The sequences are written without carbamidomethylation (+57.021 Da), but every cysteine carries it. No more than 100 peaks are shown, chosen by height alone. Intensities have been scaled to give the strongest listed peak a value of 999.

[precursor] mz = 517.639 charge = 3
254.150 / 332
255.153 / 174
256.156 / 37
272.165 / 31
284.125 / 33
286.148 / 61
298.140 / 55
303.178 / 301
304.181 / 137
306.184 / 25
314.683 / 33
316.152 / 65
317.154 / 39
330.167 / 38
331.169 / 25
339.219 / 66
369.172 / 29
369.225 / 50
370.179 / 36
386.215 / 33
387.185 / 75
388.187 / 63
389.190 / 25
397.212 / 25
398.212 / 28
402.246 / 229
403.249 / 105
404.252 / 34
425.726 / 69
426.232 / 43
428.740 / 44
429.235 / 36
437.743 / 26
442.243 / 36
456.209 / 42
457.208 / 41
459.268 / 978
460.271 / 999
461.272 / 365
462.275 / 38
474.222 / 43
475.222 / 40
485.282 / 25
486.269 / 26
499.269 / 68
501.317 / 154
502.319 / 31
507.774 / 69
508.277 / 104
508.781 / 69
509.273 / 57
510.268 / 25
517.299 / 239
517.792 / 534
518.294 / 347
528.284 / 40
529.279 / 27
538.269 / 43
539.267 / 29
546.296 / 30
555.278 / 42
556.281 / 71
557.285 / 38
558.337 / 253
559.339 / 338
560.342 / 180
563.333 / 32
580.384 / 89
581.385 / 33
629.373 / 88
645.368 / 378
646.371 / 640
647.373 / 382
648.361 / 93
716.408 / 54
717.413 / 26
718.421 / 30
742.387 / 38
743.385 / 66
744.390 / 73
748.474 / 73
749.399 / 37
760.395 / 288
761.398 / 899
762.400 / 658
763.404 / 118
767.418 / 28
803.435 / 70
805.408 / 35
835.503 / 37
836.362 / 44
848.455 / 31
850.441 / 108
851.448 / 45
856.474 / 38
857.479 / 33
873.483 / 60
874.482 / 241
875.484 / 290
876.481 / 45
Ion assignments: 303.178 y2, 874.482 y8, 402.246 y3, 501.317 y4, 304.181 y2 M+1, 403.249 y3 M+1, 580.384 b6, 629.373 y5, 748.474 b8, 803.435 y7, 339.219 b7(2+), 286.148 y2-NH3, 716.408 y6, 428.740 y8-H2O(2+), 856.474 y8-H2O, 835.503 b9, 429.235 y8-NH3(2+), 404.252 y3 M+2, 857.479 y8-H2O M+1, 581.385 b6 M+1, 502.319 y4 M+1, 486.269 y9(2+), 717.413 y6 M+1, 437.743 y8(2+)
Likeliest peptide: LGLKPAPASSQVVQR
Reliability: firm, 99%
PTMs: none; Calculated monoisotopic mass: 1549.8940 Da; Share of listed intensity explained: 16%; Cleavages seen: 8 of 14; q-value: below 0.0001; Protein: Adenylosuccinate lyase (purB, Q1DAL5); Position in protein: 206-220; Species: Myxococcus xanthus; Measured neutral mass: 1549.895 Da; Order taken from the database: L1-A6, Q14-R15
Probably mixed in: GTLDSVGVAGR, 2+, precursor 516.28. Ions: 459.268 y5, 474.222 b5, 558.337 y6, 645.368 y7, 760.395 y8, 873.483 y9

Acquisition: Biological source: Myxococcus xanthus DK 1622. Sample details: strain: DK1622 background; material: cells. Digestion of the proteins employed trypsin. Data were collected with HCD fragmentation on Orbitrap Exploris 480.